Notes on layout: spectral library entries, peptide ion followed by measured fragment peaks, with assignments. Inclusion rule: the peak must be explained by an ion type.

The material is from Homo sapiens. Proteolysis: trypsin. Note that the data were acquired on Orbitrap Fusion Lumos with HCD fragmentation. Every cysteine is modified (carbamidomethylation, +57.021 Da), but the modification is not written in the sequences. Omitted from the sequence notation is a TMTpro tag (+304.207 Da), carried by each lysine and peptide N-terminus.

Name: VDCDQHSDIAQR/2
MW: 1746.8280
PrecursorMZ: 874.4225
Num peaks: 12
175.118 56 y1
303.178 16 y2
374.213 19 y3
404.283 36 b1
487.298 100 y4
519.309 36 b2
794.362 27 b4
865.915 18 p-NH3++
866.410 26 p-NH3++ isotope
954.473 46 y8
1229.527 21 y10
1261.544 18 b8
Confidence: high

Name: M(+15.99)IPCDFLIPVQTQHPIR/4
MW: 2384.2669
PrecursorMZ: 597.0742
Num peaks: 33
120.081 23 F immonium
175.119 7 y1
230.096 7 int. PC-CO
235.108 16 int. DF-CO
258.091 9 int. PC
263.103 6 int. DF
305.214 9 intact tag
325.187 9 int. PVQ
373.118 47 int. PCD
376.186 6 int. DFL
385.256 28 y3
423.133 10 int. CDF
431.238 7 y7-H2O++
452.250 75 b1
489.778 6 y8++
501.336 14 b2-CH4SO
520.186 11 int. PCDF
522.315 17 y4
537.339 19 a2
538.304 49 y9++
565.334 100 b2
594.846 10 y10++
633.270 10 int. PCDFL
650.373 8 y5
691.352 7 int. PVQTQH
751.421 28 y6
862.454 7 y14++
879.479 41 y7
937.444 26 b5
978.547 15 y8
1075.599 77 y9
1084.512 9 b6
1188.683 7 y10
Confidence: high

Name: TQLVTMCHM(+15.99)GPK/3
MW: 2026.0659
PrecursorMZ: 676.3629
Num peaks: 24
110.071 49 H immonium
298.096 8 int. CH
305.214 11 intact tag
406.262 9 b1
413.248 15 y5-CH4SO++
445.248 10 y5++
451.320 29 y1
534.320 28 b2
548.372 45 y2
605.394 100 y3
638.329 21 b8++
647.404 48 b3
655.029 55 p-CH4SO+++
688.431 47 y4-CH4SO
746.473 51 b4
752.429 18 y4
825.490 13 y5-CH4SO
829.510 19 b5-H2O
847.520 39 b5
960.549 13 b6-H2O
978.560 23 b6
1110.596 11 a7
1138.590 36 b7
1217.609 10 y8-CH4SO
Confidence: high